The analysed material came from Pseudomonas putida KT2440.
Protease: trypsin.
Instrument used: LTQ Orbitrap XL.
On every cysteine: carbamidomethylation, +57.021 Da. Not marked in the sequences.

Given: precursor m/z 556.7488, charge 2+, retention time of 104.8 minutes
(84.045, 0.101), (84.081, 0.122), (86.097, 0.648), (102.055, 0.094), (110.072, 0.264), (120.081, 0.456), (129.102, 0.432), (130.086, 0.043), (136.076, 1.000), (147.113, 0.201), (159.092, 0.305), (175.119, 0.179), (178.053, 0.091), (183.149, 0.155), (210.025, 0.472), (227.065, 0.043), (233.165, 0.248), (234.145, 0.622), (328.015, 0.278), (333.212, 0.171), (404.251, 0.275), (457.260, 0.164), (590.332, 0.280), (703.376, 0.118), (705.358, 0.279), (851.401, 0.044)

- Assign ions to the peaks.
  84.045 -> imm(E-H2O), 84.081 -> imm(K-NH3), 102.055 -> a1, 129.102 -> y1-H2O, 130.086 -> y1-NH3, 136.076 -> imm(Y), 147.113 -> y1, 159.092 -> imm(W), 227.065 -> b2-H2O, 234.145 -> y2, 333.212 -> y3, 404.251 -> y4, 590.332 -> y5, 705.358 -> y6, 851.401 -> y7-NH3

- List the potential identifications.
  * EDYDWAVSK [very strong, 99%]

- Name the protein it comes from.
  7-carboxy-7-deazaguanine synthase (queE, Q88NI4), residues 152 to 160.

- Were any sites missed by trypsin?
  No missed cleavages.

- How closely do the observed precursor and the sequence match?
  m/z calculated: 556.7484. Resulting error: +0.8 ppm.